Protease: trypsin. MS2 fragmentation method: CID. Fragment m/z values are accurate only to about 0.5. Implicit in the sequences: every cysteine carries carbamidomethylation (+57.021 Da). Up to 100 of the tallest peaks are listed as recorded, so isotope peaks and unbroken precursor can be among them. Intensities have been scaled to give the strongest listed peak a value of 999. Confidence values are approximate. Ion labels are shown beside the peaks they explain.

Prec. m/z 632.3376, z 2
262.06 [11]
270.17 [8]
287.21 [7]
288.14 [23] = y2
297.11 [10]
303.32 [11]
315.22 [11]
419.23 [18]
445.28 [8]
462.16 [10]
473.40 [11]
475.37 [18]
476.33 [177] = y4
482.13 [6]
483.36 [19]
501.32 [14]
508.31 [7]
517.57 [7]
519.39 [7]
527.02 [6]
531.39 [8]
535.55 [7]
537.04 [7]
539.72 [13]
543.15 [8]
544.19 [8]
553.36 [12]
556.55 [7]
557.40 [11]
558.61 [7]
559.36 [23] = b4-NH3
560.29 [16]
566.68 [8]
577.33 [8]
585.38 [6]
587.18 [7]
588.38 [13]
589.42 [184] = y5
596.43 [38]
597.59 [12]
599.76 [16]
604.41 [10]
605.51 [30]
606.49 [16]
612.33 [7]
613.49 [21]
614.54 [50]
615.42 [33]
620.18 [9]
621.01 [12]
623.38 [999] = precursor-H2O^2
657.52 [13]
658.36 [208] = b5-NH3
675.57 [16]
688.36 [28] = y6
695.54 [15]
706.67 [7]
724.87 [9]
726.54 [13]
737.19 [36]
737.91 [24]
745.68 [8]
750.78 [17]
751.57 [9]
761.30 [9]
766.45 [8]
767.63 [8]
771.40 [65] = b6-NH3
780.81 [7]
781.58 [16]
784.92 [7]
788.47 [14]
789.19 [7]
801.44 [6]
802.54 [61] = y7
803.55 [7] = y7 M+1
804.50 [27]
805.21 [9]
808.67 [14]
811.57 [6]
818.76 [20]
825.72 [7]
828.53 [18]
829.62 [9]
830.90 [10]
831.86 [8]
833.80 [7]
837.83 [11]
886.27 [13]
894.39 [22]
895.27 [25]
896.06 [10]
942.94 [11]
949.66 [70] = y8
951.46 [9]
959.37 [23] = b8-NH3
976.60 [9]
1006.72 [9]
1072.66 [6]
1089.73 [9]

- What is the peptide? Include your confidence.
    QWFNVIGMLR, 0.99